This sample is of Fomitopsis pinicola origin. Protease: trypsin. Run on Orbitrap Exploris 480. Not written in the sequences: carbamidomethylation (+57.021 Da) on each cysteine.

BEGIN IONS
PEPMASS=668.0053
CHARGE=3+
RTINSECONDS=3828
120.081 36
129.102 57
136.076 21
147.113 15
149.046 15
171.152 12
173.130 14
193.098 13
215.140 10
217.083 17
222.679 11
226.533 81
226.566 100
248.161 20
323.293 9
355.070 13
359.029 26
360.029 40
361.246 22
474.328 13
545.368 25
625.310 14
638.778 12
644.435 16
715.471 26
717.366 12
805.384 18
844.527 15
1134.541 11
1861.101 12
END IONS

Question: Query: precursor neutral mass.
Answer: From (m/z − 1.00728) × 3 we get 2000.994 Da.

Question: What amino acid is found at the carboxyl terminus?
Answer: K (lysine).

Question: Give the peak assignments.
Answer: 147.113 is y1 +K | 248.161 is y2 +T | 361.246 is y3 +L | 474.328 is y4 +I | 545.368 is y5 +A | 644.435 is y6 +V | 715.471 is y7 +A | 844.527 is y8 +E | 129.102 is y1-H2O | 193.098 is a2 | 120.081 is imm(F) | 136.076 is imm(Y)

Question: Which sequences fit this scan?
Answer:
  GYKFESETDTEAVAILTK (0.99)

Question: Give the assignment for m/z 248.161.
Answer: Peak m/z 248.161 -> y2: the last 2 residues (TK), charge 1+.